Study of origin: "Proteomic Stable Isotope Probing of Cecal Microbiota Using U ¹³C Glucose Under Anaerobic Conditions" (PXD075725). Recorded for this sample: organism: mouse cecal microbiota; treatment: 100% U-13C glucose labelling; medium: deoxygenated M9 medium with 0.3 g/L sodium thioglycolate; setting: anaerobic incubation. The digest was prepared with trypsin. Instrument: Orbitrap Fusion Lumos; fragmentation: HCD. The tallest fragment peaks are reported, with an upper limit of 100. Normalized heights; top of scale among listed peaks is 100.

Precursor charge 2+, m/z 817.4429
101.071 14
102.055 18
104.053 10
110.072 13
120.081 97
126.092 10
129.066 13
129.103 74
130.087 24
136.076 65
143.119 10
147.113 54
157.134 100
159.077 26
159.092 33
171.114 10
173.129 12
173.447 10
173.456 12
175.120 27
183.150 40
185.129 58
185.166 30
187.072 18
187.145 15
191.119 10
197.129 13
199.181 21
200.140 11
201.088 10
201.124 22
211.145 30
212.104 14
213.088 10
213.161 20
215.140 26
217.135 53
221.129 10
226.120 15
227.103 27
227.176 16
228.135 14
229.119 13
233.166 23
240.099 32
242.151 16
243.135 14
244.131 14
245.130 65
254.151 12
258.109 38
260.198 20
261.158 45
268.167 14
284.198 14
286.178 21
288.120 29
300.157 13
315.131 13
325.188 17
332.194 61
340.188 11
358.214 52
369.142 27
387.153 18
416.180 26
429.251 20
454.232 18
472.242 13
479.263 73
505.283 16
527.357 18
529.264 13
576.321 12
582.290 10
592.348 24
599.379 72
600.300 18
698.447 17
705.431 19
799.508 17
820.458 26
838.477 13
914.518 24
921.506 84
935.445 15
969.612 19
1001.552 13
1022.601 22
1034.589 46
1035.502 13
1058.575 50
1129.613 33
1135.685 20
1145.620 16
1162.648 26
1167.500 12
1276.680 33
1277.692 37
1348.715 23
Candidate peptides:
1) FPIFAGSTDVPELLK	secure
Calculated monoisotopic mass: 1632.8763 Da
Intensity explained: 31%
Backbone bonds with an ion: 10 of 14
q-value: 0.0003
Peak identities: 120.081 = immonium F | 129.103 = y1-H2O | 599.379 = y5 | 245.130 = b2 | 147.113 = y1 | 217.135 = a2 | 358.214 = b3 | 1058.575 = y10 | 1277.692 = y12 iso1 | 1276.680 = y12 | 1129.613 = y11 | 914.518 = y8 | 130.087 = y1-NH3 | 429.251 = internal-PIFA | 260.198 = y2 | 102.055 = immonium E | 698.447 = y6 | 505.283 = b4 | 1001.552 = y9 | 576.321 = b5 | 340.188 = internal-PEL